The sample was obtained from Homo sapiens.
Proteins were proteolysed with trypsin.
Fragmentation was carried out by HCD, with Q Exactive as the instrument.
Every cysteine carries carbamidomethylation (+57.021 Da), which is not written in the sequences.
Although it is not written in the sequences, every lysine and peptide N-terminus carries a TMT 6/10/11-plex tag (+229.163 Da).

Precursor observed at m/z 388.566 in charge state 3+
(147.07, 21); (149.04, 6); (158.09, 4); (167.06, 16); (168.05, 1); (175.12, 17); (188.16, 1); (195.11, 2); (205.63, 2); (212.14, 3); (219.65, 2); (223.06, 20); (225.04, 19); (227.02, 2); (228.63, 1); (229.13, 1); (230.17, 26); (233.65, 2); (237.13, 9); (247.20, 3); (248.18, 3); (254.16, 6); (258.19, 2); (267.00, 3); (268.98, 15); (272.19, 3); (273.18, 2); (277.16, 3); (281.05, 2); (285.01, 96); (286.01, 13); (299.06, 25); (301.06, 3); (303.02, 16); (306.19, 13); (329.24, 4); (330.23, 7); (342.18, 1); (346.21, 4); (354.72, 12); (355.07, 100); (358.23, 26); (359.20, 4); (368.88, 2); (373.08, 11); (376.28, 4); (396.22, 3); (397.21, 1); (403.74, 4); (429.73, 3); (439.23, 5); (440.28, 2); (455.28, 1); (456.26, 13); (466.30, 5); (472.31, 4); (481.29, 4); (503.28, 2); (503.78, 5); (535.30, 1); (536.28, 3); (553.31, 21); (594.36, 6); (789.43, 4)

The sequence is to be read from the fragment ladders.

The 3+ precursor ion, m/z 388.566, has neutral mass 1162.676 Da.

Reading from the C-terminal end, the y series starts at water plus a proton (19.018):
y1 175.12: +156.10 = R
y3 359.20: +184.08 = perhaps P + S (order unknown)
y4 456.26: +97.06 = P
y5 553.31: +97.05 = P
The gap from the last y ion to the whole peptide (MH+) is 610.37, which corresponds to residues left unassigned

b series, N-terminal end first, starting from the mass of a proton (1.007):
b1 358.23: +357.22 = Q with the terminal +229.16
b2 455.28: +97.05 = P

The complement of y 553.31 lies 156.10 from b 455.28: R

Together the steps give QPRPP<184.08>R, with each open stretch written as its mass.

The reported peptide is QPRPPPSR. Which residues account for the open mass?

- PS: calculated 184.085, observed 184.08
Its calculated mass is 1162.677 Da, and the precursor gives 1162.676.

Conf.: 0.99
Ion assignments: y1 at 175.12, y3 at 359.20, y4 at 456.26, y4(2+) at 228.63, y5 at 553.31, y5(2+) at 277.16, y7(2+) at 403.74, b1 at 358.23, b2 at 455.28, b3(2+) at 306.19, b4(2+) at 354.72, y1-NH3 at 158.09, y3-NH3 at 342.18, y4-NH3 at 439.23, y5-H2O at 535.30, y5-NH3 at 536.28, y7-NH3 at 789.43, b3-NH3 at 594.36, b4-NH3(2+) at 346.21, a1 at 330.23, tag ion at 230.17